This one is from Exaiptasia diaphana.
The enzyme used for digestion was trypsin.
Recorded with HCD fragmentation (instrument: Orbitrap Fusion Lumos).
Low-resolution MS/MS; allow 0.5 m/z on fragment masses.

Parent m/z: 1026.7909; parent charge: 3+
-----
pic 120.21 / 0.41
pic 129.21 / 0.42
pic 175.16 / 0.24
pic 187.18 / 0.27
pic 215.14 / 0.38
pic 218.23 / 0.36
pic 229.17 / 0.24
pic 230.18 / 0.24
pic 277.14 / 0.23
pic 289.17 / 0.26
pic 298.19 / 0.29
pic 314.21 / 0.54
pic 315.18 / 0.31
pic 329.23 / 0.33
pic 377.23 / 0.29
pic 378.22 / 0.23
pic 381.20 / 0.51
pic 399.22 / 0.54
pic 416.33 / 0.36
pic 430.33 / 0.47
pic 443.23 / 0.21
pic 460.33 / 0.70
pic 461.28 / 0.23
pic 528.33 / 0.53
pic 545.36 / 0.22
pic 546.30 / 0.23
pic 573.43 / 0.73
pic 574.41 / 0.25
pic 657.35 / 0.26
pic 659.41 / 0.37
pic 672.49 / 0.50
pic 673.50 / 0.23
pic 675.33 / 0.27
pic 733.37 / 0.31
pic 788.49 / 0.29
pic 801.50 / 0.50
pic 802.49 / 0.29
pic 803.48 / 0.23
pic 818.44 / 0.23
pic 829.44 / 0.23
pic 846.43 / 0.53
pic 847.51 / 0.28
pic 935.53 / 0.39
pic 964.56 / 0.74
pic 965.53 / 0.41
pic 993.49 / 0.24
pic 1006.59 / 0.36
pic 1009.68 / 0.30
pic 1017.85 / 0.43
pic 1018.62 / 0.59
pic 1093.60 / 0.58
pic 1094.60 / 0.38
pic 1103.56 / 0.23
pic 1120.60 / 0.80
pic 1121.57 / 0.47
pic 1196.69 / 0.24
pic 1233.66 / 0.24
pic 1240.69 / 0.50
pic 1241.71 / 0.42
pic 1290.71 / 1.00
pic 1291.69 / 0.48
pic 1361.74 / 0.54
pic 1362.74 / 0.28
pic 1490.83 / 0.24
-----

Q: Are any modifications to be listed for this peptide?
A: Yes, list carbamidomethylation on C5 and carbamidomethylation on C14.

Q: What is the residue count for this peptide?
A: The peptide is 25 residues long.

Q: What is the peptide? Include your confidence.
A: NNDKC[Carbamidomethyl]TIFNDAQEC[Carbamidomethyl]QFEYEVLNQAK
Reliability: 0.99

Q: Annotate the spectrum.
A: 218.23 [y2+]; 460.33 [y4+]; 573.43 [y5+]; 672.49 [y6+]; 801.50 [y7+]; 964.56 [y8+]; 1093.60 [y9+]; 1240.69 [y10+]; 229.17 [b2+]; 733.37 [b6+]; 846.43 [b7+]; 129.21 [y1-H2O+]; 443.23 [y4-NH3+]; 818.44 [a7+]; 829.44 [y13++ or b7-NH3+]; 993.49 [b8+ or b16++]; 120.21 [imm(F)]; 461.28 [y4+ isotope]; 574.41 [y5+ isotope]; 673.50 [y6+ isotope]; 802.49 [y7+ isotope]; 847.51 [b7+ isotope]; 965.53 [y8+ isotope]; 1094.60 [y9+ isotope]; 1241.71 [y10+ isotope]

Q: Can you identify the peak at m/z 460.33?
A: Peak at m/z 460.33, assigned y4+: the last 4 residues (NQAK), charge 1+.

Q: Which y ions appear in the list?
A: y2, y4, y5, y6, y7, y8, y9 and y10.